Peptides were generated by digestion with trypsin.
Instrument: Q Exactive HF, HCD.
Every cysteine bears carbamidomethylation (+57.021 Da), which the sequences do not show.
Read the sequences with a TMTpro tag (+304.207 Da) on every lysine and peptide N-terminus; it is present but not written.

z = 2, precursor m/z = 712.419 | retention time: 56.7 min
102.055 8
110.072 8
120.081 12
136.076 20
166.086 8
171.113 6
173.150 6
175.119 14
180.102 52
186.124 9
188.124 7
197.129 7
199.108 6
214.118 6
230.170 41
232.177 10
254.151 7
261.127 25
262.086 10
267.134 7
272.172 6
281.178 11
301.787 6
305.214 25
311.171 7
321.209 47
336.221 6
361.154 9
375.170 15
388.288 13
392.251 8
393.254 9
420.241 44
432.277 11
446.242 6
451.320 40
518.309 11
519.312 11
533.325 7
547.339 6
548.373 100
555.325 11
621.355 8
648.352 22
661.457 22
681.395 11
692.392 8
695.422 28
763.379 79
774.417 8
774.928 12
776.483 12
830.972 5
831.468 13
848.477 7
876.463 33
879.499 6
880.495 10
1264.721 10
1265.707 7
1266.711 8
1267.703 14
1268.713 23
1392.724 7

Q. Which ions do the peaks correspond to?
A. [(451.320, "y1"), (548.373, "y2"), (661.457, "y3"), (776.483, "y4"), (420.241, "b1"), (533.325, "b2"), (648.352, "b3"), (763.379, "b4"), (876.463, "b5"), (392.251, "a1"), (305.214, "whole tag")]

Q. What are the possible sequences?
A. DIDDLPK
Posterior probability: 99%
Alternative assignments: none close

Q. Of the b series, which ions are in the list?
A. b1, b2, b3, b4 and b5.

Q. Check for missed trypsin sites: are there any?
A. None present.

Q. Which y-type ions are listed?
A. y1, y2, y3 and y4.

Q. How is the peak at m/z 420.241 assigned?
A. That's b1 at m/z 420.241, in other words the first residue (D), charge 1+.